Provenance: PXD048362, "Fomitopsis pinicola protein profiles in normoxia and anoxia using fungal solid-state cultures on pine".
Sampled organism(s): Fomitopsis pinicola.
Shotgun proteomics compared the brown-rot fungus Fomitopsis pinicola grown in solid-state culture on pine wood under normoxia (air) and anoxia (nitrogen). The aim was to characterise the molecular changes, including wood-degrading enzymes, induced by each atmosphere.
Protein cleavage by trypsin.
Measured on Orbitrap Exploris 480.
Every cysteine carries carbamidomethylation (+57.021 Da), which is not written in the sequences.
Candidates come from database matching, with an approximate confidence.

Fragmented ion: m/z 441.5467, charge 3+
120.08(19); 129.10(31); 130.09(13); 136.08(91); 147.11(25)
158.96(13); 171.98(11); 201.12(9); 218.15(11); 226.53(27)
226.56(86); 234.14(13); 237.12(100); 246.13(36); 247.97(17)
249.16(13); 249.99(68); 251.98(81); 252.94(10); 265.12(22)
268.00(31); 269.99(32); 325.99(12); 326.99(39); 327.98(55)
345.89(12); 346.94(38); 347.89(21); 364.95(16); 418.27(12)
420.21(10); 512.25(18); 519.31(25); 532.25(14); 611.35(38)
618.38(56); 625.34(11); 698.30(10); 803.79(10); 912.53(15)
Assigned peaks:
y1: 147.11
y2: 234.14
y4: 420.21
y6: 698.30
b4: 512.25
b5: 625.34
y1-H2O: 129.10
y1-NH3: 130.09
immonium Y: 136.08
First choice: KGYYIYDGESK (very high, 99%)
Molecular formula: C61H87N13O20
Precursor error: -0.6 ppm
Intensity explained: 19%
Backbone bonds with an ion: 5 of 10
Protein: glutamate--tRNA ligase (FOMPIDRAFT_1025810, S8DS14)
Residues: 671-681
Neutral mass: 1321.618 Da